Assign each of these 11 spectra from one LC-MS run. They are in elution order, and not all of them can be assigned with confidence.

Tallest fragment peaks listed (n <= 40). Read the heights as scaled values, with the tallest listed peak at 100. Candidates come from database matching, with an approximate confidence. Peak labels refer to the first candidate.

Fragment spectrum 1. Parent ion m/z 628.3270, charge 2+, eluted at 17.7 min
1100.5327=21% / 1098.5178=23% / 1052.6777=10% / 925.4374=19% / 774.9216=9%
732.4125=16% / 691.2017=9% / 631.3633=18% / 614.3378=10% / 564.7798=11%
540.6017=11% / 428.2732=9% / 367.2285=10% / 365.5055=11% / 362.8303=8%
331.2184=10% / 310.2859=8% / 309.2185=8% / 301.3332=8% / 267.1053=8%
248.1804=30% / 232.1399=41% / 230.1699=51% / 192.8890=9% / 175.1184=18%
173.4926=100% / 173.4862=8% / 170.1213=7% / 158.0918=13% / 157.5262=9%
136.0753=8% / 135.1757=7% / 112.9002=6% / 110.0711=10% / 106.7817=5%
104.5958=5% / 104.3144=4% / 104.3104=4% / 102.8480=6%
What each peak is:
y1 +R: 175.1184
y2 +G: 232.1399
y9: 925.4374
b1 +(+229.16)-T: 331.2184
b5: 631.3633
b6 +T: 732.4125
y1-NH3: 158.0918
imm. Y: 136.0753
intact tag: 230.1699
Leading candidate: (+229.16)-TGTAATYEGR
Assignment confidence: confident
Intensity explained: 34%; Cleavages seen: 5 of 9; Order taken from the database: G2-A5, Y7-E8

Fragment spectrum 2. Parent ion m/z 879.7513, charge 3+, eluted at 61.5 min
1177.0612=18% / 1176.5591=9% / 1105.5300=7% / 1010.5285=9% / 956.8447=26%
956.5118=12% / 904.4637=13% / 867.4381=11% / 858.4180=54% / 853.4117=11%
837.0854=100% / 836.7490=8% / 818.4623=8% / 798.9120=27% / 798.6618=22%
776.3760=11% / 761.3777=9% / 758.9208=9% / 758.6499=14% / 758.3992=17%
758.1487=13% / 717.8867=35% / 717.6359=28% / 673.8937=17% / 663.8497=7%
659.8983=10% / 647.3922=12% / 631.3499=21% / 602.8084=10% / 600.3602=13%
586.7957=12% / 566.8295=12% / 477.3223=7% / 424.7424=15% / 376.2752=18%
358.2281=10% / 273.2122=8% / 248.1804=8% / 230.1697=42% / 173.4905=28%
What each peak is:
y1 +K(+229.16): 376.2752
y2 +T: 477.3223
y4-CH4SO: 647.3922
y11-H2O^2+: 761.3777
b5-CH4SO: 776.3760
a1: 273.2122
p-CH4SO^3+: 858.4180
intact tag: 230.1697
Leading candidate: (+229.16)-AM(+15.99)NYDEEVDETREVSM(+15.99)TK(+229.16)
Assignment confidence: possible

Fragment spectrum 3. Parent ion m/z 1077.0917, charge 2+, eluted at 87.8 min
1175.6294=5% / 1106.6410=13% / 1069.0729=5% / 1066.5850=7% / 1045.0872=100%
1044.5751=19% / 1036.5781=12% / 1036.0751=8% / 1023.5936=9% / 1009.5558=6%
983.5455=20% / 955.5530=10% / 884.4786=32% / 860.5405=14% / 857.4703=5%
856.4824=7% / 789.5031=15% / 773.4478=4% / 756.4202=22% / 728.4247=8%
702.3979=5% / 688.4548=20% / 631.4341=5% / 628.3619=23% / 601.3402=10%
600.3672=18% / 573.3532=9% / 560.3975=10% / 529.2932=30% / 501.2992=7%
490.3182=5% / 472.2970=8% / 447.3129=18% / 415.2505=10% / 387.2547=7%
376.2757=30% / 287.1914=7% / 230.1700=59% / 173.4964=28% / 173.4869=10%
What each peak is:
y1 +K(+229.16): 376.2757
y2 +A: 447.3129
y3 +L: 560.3975
y4 +A: 631.4341
y5 +G: 688.4548
y6 +T: 789.5031
y7 +A: 860.5405
b1 +(+229.16)-G: 287.1914
b2 +Q: 415.2505
b3 +N: 529.2932
b4 +V: 628.3619
b5 +Q: 756.4202
b6 +Q: 884.4786
b7 +V: 983.5455
y9-CH4SO: 1106.6410
b8-CH4SO: 1066.5850
a2: 387.2547
a3: 501.2992
a4: 600.3672
a5: 728.4247
a6: 856.4824
a7: 955.5530
p-CH4SO^2+: 1045.0872
intact tag: 230.1700
Leading candidate: (+229.16)-GQNVQQVM(+15.99)YATGALAK(+229.16)
Assignment confidence: confident
Intensity explained: 77%; Cleavages seen: 14 of 15; Order taken from the database: M8-Y9

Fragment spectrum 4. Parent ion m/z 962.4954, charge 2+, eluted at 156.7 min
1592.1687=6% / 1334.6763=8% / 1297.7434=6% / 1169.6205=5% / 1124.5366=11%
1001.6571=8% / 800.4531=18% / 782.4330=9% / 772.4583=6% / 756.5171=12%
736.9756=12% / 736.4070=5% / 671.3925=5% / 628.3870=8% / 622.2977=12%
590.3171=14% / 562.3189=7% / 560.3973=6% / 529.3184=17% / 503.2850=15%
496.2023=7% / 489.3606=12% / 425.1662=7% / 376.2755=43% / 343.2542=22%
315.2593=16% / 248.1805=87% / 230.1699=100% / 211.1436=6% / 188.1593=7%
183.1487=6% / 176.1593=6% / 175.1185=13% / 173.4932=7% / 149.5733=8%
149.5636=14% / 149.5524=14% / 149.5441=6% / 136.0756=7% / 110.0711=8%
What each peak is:
y1 +R: 175.1185
y5: 622.2977
y9: 1124.5366
y11 +PL: 1334.6763
b1 +(+229.16)-I: 343.2542
b2 +C(+57.02): 503.2850
b3 +S: 590.3171
b5 +PL: 800.4531
a1: 315.2593
a3: 562.3189
a5: 772.4583
imm. Y: 136.0756
intact tag: 230.1699
Leading candidate: (+229.16)-IC(+57.02)SPLPLYEMQTSR
Assignment confidence: probable
Intensity explained: 43%; Cleavages seen: 6 of 13; Order taken from the database: P4-L5, P6-E9, M10-S13

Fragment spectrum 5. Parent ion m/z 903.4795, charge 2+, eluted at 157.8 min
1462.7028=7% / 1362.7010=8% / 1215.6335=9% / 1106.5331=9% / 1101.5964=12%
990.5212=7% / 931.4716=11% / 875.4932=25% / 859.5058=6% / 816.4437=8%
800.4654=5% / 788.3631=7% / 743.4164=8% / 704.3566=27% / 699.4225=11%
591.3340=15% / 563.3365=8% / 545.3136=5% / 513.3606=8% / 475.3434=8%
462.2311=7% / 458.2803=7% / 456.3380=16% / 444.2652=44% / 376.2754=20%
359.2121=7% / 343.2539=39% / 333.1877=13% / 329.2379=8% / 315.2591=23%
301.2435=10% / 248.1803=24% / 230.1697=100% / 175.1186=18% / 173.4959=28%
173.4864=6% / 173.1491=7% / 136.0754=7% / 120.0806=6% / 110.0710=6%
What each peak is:
y1 +R: 175.1186
y3 +TG: 333.1877
y8: 875.4932
y9 +D: 990.5212
y11 +PQ: 1215.6335
y12 +F: 1362.7010
b1 +(+229.16)-V: 329.2379
b2 +D: 444.2652
b3 +F: 591.3340
b5 +PQ: 816.4437
b6 +D: 931.4716
a1: 301.2435
a3: 563.3365
imm. F: 120.0806
intact tag: 230.1697
Leading candidate: (+229.16)-VDFPQDQLSTLTGR
Assignment confidence: probable
Intensity explained: 49%; Cleavages seen: 7 of 13; Order taken from the database: P4-Q5, Q7-L11, T12-G13
Probable co-eluting peptide: (+229.16)-ILGADTSVDLEETGR, 2+, precursor 902.98. Ions: b2 456.3380, y4 462.2311, b3 513.3606, b5 699.4225, y6 704.3566, b6 800.4654, b9 1101.5964, y10 1106.5331, y14 1462.7028

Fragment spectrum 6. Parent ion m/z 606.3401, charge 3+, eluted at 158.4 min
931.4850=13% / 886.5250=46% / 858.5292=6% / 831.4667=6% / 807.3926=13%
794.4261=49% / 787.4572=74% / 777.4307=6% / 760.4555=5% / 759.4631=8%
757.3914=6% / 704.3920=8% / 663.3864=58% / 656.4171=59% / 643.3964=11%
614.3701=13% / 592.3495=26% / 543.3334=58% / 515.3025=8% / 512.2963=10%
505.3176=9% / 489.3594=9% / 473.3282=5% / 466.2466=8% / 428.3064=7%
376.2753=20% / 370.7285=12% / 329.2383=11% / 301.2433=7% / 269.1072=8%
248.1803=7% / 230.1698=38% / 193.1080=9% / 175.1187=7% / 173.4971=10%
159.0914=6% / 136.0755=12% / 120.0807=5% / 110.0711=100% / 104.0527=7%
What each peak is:
y2 +K(+229.16)E: 505.3176
y3 +S: 592.3495
y4 +A: 663.3864
y5 +M: 794.4261
y6 +H: 931.4850
y6^2+: 466.2466
b1 +(+229.16)-V: 329.2383
b2 +V: 428.3064
b3 +D: 543.3334
b4 +L: 656.4171
b5 +M: 787.4572
b6 +V: 886.5250
b7^2+ +H: 512.2963
a1: 301.2433
a5: 759.4631
a6: 858.5292
int. HM: 269.1072
imm. M: 104.0527
imm. H: 110.0711
intact tag: 230.1698
Leading candidate: (+229.16)-VVDLMVHMASK(+229.16)E
Assignment confidence: confident
Intensity explained: 77%; Cleavages seen: 10 of 11; Order taken from the database: K11-E12

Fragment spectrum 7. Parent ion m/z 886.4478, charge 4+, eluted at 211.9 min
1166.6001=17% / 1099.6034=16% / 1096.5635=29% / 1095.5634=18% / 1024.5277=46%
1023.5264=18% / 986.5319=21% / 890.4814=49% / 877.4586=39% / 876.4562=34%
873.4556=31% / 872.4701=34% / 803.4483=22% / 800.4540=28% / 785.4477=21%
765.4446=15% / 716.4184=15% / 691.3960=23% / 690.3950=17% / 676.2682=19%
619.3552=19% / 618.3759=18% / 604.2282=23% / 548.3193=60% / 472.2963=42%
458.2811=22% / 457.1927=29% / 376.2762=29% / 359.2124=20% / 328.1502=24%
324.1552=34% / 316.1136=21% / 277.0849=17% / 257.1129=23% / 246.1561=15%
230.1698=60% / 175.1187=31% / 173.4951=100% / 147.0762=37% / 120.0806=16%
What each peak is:
y1 +Q: 147.0762
b2 +(+229.16)-IE: 472.2963
b4 +PF: 716.4184
b5 +S: 803.4483
b6 +S: 890.4814
b6-H2O: 872.4701
int. PPE: 324.1552
int. PDVMK(+229.16): 800.4540
imm. F: 120.0806
intact tag: 230.1698
Leading candidate: (+229.16)-IEPFSSPPELPDVMK(+229.16)PQDSGSSANEQAVQ
Assignment confidence: possible

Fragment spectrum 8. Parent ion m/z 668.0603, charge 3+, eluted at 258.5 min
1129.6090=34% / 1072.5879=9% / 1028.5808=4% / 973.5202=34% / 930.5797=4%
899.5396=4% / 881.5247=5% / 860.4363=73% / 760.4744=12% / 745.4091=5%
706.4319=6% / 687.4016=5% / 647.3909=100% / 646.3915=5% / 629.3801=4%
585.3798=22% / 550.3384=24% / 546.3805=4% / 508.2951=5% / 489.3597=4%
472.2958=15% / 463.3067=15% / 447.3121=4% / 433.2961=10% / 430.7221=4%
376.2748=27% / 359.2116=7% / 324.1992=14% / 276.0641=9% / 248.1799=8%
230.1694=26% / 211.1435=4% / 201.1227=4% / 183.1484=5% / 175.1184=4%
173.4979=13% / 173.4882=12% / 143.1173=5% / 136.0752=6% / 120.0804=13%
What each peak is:
y1 +K(+229.16): 376.2748
y2 +S: 463.3067
y3 +S: 550.3384
y4 +P: 647.3909
y4^2+: 324.1992
y5 +L: 760.4744
y7 +GI: 930.5797
y10^2+ +DLV: 629.3801
b1 +(+229.16)-E: 359.2116
b2 +L: 472.2958
b3 +L: 585.3798
b4 +C(+57.02): 745.4091
b5 +D: 860.4363
b6 +L: 973.5202
b7 +V: 1072.5879
b8 +G: 1129.6090
int. LP-CO: 183.1484
int. LP: 211.1435
int. C(+57.02)D: 276.0641
intact tag: 230.1694
Leading candidate: (+229.16)-ELLC(+57.02)DLVGILPSSK(+229.16)
Assignment confidence: confident
Intensity explained: 78%; Cleavages seen: 13 of 13; Order taken from the database: none

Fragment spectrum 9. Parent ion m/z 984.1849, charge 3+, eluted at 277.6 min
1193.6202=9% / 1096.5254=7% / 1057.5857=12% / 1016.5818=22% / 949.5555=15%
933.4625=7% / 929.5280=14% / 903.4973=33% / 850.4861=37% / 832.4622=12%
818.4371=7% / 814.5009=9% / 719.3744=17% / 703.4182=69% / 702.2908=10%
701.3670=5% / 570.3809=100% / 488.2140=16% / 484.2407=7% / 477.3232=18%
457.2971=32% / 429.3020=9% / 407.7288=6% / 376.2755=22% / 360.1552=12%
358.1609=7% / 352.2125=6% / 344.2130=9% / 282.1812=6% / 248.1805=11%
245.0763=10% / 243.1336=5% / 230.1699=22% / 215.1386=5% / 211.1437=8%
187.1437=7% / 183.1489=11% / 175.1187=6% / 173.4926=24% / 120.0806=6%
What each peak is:
y1 +R: 175.1187
y7: 818.4371
y8 +D: 933.4625
y9 +Y: 1096.5254
b5: 719.3744
b6 +L: 832.4622
b7 +A: 903.4973
b8 +L: 1016.5818
b5-H2O: 701.3670
intact tag: 230.1699
Leading candidate: (+229.16)-GTETTLALPIASDLELYDVTENSLR
Assignment confidence: probable
Intensity explained: 21%; Cleavages seen: 8 of 24; Order taken from the database: G1-T5, P9-L16, V19-L24
Probable co-eluting peptide: (+229.16)-NIIPFDQMTIEDLNEVFPETK(+229.16), 3+, precursor 984.52. Ions: y1 376.2755, b2 457.2971, y2 477.3232, b3 570.3809, y4 703.4182, b5 814.5009, y5 850.4861, b6 929.5280, y6 949.5555, b7 1057.5857

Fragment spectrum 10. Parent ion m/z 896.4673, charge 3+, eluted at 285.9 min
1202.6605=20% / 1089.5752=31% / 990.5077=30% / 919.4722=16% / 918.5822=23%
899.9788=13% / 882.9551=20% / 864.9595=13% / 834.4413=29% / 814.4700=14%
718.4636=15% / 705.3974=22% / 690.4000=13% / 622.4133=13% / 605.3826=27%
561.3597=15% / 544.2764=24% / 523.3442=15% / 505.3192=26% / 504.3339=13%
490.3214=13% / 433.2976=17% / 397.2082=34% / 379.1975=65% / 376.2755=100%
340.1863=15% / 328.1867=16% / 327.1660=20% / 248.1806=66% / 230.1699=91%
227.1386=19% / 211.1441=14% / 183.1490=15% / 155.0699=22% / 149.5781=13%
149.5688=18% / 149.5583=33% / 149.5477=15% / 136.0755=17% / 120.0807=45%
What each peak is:
y1 +K(+229.16): 376.2755
y2 +E: 505.3192
y4 +AE: 705.3974
y5 +E: 834.4413
b2 +(+42.01)-AL: 227.1386
b3 +T: 328.1867
b4-H2O: 397.2082
b5-H2O: 544.2764
int. PTQ: 327.1660
imm. F: 120.0807
intact tag: 230.1699
Leading candidate: (+42.01)-ALTSFLPAPTQLSQDQLEAEEK(+229.16)
Assignment confidence: probable
Intensity explained: 41%; Cleavages seen: 6 of 21; Protein's organism: Sus scrofa; Order taken from the database: A1-L2, S4-L17, A19-E20

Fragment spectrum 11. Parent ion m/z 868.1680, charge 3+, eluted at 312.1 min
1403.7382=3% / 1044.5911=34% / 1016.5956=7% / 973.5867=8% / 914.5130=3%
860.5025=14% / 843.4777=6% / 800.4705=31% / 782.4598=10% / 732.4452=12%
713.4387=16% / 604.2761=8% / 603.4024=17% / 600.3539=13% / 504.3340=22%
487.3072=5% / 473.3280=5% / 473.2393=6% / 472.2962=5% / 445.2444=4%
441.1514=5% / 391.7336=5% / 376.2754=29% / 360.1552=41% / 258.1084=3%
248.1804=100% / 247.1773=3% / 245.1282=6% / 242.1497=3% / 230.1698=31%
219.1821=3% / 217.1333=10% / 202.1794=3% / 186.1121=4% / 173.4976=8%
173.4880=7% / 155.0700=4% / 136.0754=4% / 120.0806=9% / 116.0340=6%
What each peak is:
y1 +K(+229.16): 376.2754
y2 +Q: 504.3340
y3 +V: 603.4024
y4 +E: 732.4452
y5 +Q: 860.5025
y6 +L: 973.5867
b2 +(+229.16)-LE: 472.2962
b3 +Q: 600.3539
b4 +L: 713.4387
b5 +S: 800.4705
b7 +PF: 1044.5911
b10 +PFD: 1403.7382
y5-NH3: 843.4777
b5-H2O: 782.4598
a7: 1016.5956
int. PF-CO: 217.1333
int. QL: 242.1497
int. PF: 245.1282
int. EQ: 258.1084
int. PFD: 360.1552
int. LSPF: 445.2444
int. PFDL: 473.2393
int. PFPFD: 604.2761
imm. F: 120.0806
intact tag: 230.1698
Leading candidate: (+229.16)-LEQLSPFPFDLLLQEVQK(+229.16)
Assignment confidence: confident
Intensity explained: 68%; Cleavages seen: 12 of 17; Order taken from the database: L1-E2, P6-F7, P8-D10

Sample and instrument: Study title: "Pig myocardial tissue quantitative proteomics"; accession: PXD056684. The material is from Sus scrofa domesticus. Sample details: strain: Large White; material: myocardial tissue. Digestion was done with trypsin. How were the spectra acquired? On Orbitrap Fusion, using HCD.